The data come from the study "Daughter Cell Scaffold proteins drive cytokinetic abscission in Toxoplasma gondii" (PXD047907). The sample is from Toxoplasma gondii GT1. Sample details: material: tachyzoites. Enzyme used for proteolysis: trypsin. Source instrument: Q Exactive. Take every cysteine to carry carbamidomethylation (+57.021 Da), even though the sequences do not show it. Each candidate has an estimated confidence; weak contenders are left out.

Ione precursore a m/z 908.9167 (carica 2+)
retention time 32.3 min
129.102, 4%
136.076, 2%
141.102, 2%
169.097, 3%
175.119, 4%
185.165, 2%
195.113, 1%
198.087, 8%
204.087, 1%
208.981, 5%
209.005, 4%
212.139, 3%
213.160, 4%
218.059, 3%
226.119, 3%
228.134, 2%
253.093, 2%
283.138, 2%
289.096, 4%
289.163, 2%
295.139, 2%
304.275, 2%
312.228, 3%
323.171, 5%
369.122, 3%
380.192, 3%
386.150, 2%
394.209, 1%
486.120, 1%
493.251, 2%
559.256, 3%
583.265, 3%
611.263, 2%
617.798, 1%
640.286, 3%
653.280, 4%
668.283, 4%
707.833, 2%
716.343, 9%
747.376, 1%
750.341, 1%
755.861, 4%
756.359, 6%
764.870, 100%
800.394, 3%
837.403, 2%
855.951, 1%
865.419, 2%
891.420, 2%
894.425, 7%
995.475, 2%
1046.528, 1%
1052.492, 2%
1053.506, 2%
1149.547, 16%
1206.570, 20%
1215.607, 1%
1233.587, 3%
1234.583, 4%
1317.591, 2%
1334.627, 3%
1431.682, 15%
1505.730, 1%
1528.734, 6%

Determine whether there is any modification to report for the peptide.
No modifications to list.

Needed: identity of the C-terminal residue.
Arginine, written R.

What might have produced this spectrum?
GCAPPQGPGTGALCGFNR [99%]

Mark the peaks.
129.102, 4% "n/a"
136.076, 2% "n/a"
141.102, 2% "internal-AP-CO"
169.097, 3% "internal-AP"
175.119, 4% "y1"
185.165, 2% "n/a"
195.113, 1% "internal-PP"
198.087, 8% "n/a"
204.087, 1% "n/a"
208.981, 5% "n/a"
209.005, 4% "n/a"
212.139, 3% "n/a"
213.160, 4% "n/a"
218.059, 3% "b2"
226.119, 3% "internal-PQ"
228.134, 2% "n/a"
253.093, 2% "n/a"
283.138, 2% "internal-PQG"
289.096, 4% "b3"
289.163, 2% "y2"
295.139, 2% "n/a"
304.275, 2% "n/a"
312.228, 3% "n/a"
323.171, 5% "internal-PPQ"
369.122, 3% "n/a"
380.192, 3% "internal-PPQG"
386.150, 2% "b4"
394.209, 1% "internal-APPQ"
486.120, 1% "n/a"
493.251, 2% "y4"
559.256, 3% "n/a"
583.265, 3% "a6"
611.263, 2% "b6"
617.798, 1% "n/a"
640.286, 3% "a7"
653.280, 4% "y5"
668.283, 4% "b7"
707.833, 2% "y14-NH3²⁺"
716.343, 9% "y14²⁺"
747.376, 1% "n/a"
750.341, 1% "n/a"
755.861, 4% "y15-H2O²⁺"
756.359, 6% "y15-NH3²⁺"
764.870, 100% "y15²⁺"
800.394, 3% "y16²⁺"
837.403, 2% "y7"
855.951, 1% "n/a"
865.419, 2% "n/a"
891.420, 2% "n/a"
894.425, 7% "y8"
995.475, 2% "y9"
1046.528, 1% "n/a"
1052.492, 2% "y10"
1053.506, 2% "n/a"
1149.547, 16% "y11"
1206.570, 20% "y12"
1215.607, 1% "n/a"
1233.587, 3% "n/a"
1234.583, 4% "n/a"
1317.591, 2% "y13-NH3"
1334.627, 3% "y13"
1431.682, 15% "y14"
1505.730, 1% "n/a"
1528.734, 6% "y15"